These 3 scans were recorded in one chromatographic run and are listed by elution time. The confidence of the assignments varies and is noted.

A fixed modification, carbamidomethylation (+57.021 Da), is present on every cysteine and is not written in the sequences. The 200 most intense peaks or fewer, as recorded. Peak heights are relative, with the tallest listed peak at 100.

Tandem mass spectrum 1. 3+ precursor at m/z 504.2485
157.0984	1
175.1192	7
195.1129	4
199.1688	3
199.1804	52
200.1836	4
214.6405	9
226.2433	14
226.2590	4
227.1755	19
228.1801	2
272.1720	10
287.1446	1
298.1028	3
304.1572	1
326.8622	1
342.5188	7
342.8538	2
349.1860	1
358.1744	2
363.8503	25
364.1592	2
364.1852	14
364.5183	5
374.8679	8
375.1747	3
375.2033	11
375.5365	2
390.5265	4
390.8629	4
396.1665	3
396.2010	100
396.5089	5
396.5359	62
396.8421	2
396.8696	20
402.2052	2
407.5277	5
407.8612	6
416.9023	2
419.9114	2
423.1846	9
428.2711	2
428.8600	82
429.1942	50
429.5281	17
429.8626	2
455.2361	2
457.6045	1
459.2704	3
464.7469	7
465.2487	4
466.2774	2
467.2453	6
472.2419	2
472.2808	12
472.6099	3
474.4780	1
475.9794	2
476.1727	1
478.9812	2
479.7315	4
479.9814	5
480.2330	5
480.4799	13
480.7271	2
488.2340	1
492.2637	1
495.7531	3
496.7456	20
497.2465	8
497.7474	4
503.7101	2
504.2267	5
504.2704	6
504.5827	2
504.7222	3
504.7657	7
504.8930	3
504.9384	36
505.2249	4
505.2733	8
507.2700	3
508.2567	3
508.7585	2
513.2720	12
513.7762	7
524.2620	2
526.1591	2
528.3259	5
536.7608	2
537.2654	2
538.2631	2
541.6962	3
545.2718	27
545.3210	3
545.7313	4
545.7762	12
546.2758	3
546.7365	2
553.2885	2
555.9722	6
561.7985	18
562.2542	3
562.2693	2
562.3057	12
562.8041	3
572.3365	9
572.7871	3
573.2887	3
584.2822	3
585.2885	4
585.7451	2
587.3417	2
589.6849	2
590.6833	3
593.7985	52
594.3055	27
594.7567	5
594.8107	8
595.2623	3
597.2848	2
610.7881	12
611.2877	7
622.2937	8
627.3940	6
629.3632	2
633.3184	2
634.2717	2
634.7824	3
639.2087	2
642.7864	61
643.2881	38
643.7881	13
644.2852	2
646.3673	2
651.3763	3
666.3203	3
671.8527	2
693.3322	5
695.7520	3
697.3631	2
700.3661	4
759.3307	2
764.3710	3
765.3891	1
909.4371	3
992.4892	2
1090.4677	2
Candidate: LLPPPM(ox)NHS(ph)PRR
Probability: 80%
Annotation:
y10+++ 428.86
y10++ 642.79
y10-H3PO4++ 593.80
a2 199.18
y10+++ M+1 429.19
y10++ M+1 643.29
y9-H3PO4++ 545.27
y10-H3PO4++ M+1 594.31
y8-H3PO4++ 496.75
b2 227.18
y10+++ M+2 429.53
y10++ M+2 643.79
y10-CH4SO++ 610.79
y9-H3PO4++ M+1 545.78
y3++ 214.64
y10-H3PO4++ M+2 594.81
y8-H3PO4++ M+1 497.25
y1 175.12
y10-CH4SO++ M+1 611.29
y9+++ 396.51
a2 M+1 200.18
y8-H3PO4++ M+2 497.75
y8++ 545.73
y9-H3PO4++ M+2 546.28
y10+++ M+3 429.86
y10-NH3++ 634.27
b2 M+1 228.18
y9-NH3++ 585.75
y9+++ M+1 396.84
y3 428.27
y8 1090.47
y10++ M+3 644.29
y8-H3PO4 992.49

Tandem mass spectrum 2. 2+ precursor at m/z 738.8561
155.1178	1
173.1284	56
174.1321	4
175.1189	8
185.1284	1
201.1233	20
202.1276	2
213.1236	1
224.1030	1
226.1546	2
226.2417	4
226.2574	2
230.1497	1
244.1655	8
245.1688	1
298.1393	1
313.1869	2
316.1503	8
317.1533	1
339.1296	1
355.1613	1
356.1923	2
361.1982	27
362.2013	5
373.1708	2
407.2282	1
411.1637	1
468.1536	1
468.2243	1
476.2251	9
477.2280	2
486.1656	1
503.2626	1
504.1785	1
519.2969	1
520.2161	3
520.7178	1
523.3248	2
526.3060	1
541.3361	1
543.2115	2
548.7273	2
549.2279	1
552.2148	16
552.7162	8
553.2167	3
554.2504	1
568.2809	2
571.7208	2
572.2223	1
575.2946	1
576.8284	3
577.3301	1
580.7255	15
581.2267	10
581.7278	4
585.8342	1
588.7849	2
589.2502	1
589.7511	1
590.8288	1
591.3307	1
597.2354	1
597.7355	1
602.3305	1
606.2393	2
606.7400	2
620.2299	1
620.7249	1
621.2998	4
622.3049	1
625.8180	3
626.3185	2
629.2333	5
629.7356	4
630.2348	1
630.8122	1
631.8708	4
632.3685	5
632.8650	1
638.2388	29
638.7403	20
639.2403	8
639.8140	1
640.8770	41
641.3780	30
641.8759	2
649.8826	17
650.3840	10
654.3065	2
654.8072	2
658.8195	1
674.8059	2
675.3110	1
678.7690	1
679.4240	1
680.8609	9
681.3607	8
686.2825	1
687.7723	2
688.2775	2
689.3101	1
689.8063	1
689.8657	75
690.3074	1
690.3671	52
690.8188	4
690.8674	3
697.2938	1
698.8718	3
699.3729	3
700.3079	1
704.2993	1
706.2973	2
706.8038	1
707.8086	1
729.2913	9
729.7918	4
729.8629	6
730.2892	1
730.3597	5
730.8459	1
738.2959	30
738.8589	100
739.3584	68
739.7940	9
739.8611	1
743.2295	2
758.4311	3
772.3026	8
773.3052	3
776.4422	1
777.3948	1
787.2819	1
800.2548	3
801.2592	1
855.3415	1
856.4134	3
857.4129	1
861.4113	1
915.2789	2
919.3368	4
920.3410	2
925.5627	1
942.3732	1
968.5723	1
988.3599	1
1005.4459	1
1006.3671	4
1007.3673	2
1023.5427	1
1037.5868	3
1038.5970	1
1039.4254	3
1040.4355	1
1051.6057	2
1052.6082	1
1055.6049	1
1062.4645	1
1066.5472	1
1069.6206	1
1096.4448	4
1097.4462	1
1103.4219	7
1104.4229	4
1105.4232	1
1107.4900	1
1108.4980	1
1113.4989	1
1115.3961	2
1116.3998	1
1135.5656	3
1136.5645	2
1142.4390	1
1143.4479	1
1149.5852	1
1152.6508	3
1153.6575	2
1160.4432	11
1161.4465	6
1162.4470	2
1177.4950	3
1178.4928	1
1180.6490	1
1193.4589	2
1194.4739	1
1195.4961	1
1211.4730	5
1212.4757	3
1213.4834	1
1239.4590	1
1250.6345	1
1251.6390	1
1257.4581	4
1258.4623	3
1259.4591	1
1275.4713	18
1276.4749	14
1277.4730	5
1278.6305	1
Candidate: KTGS(ph)FVRPIS(ph)PK
Probability: 85%
Runners-up: KT(ph)GSFVRPIS(ph)PK (10%)
Annotation under the best match:
precursor++ 738.86
precursor-H3PO4++ 689.87
precursor++ M+1 739.36
precursor-H3PO4++ M+1 690.37
y2 244.17
y5 621.30
y11-H3PO4++ 625.82
b7 856.41
b10-H3PO4 1135.57
b7-H3PO4 758.43
precursor-H3PO4++ M+2 690.87
y11-H3PO4++ M+1 626.32
y2-H2O 226.15
b10-H3PO4 M+1 1136.56
y5-H3PO4 523.32
b10-H3PO4++ 568.28
y11++ 674.81
b4-H3PO4 356.19
y3-H3PO4 313.19
y11++ M+1 675.31
precursor++ M+2 739.86
y6-H3PO4 679.42
y3 411.16
y5 M+1 622.30
y6 777.39
b6-H3PO4 602.33
b7 M+1 857.41
b9 1066.55
y10-H3PO4 1149.59
b6 700.31
b2 230.15
b8-H2O++ 468.22
b9-H3PO4 968.57
y11-H3PO4 1250.63
y10-H3PO4++ 575.29
y8 1023.54
b5-H3PO4 503.26
y8-H3PO4 925.56
y11-H3PO4 M+1 1251.64
y2 M+1 245.17
b2-NH3 213.12

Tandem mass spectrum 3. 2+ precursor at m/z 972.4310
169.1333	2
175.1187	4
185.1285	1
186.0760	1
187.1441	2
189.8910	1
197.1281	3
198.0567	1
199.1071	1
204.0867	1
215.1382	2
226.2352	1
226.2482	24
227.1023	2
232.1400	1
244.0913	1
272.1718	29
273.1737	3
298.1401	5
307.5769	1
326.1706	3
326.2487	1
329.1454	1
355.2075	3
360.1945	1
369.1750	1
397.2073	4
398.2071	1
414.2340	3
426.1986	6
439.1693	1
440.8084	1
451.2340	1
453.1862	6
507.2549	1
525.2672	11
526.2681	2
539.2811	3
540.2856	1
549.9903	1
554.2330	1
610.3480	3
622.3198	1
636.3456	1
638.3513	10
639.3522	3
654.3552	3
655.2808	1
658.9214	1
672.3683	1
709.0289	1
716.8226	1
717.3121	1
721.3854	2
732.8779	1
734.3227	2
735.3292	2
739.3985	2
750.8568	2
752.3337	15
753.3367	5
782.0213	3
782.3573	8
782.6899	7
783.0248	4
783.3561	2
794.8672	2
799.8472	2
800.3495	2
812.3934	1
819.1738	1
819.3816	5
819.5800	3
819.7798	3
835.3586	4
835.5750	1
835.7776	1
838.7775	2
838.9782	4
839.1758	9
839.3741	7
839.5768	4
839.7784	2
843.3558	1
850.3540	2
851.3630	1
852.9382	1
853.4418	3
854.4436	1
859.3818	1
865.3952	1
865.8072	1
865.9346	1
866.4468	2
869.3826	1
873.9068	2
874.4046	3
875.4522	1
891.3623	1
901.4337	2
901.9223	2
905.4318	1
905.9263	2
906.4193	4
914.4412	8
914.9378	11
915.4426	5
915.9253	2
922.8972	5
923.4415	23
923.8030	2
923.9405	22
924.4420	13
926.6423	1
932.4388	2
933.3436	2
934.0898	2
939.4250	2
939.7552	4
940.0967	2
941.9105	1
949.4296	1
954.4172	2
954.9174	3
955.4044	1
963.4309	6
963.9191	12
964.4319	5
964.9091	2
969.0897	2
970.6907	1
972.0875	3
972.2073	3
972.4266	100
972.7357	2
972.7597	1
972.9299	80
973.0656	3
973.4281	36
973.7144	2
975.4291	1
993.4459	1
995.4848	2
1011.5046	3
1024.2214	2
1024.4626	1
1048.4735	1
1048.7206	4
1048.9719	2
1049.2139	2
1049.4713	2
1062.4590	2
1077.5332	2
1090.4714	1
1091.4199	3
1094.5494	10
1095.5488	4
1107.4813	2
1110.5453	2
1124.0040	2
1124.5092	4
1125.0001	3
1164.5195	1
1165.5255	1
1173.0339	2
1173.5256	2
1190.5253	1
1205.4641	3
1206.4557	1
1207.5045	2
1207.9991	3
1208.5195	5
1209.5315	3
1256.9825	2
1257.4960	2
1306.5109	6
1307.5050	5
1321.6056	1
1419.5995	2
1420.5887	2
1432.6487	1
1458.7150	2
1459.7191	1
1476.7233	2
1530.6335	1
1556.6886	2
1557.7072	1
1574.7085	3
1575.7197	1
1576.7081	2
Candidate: VPEAQITNSAT(ph)PTTT(ph)PR
Probability: 98%
Annotation:
precursor++ 972.43
precursor++ M+1 972.93
precursor++ M+2 973.43
y2 272.17
precursor-H3PO4++ 923.44
precursor-H3PO4++ M+1 923.94
y6 752.33
precursor-H3PO4++ M+2 924.44
precursor-NH3++ 963.92
b5 525.27
b6 638.35
b11-H3PO4 1094.55
y3 453.19
precursor-H2O++ 963.43
y11 1306.51
internal PEAQ 426.20
y11-H3PO4 1208.52
y11 M+1 1307.51
y6 M+1 753.34
y16++ 922.90
internal PEA 298.14
b11-H3PO4 M+1 1095.55
b4 397.21
y8-H3PO4 906.42
y1 175.12
y6-H3PO4 654.36
b3 326.17
y16-H3PO4++ M+1 874.40
y10 1205.46
b2 197.13
b15-H3PO4 1574.71
internal PEAQI 539.28
b10 1011.50
y11-H3PO4 M+1 1209.53
b8 853.44
b6 M+1 639.35
y2 M+1 273.17
y9 1091.42
y3-H3PO4 355.21
internal AQIT 414.23
internal PE 227.10
y7 933.34
y6-H2O 734.32
internal IT-CO 187.14
y16-H3PO4++ 873.91
y12 1419.60
b7 739.40
y6-H2O M+1 735.33
y10-H3PO4 1107.48
b7-H2O 721.39
internal IT 215.14
b5 M+1 526.27
a2 169.13
b15-H3PO4 M+1 1575.72
y13-NH3 1530.63
y12-H3PO4 1321.61
y9-H3PO4 993.45
internal PT 199.11
y4 554.23
b8 M+1 854.44
y5 655.28
internal PEAQI M+1 540.29
internal EAQ 329.15
b4 M+1 398.21
b5-H2O 507.25

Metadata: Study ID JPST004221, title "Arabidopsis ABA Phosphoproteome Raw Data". The sample analysed here came from Arabidopsis thaliana. Proteolytic enzyme: trypsin. Spectra from Q Exactive, fragmentation method HCD.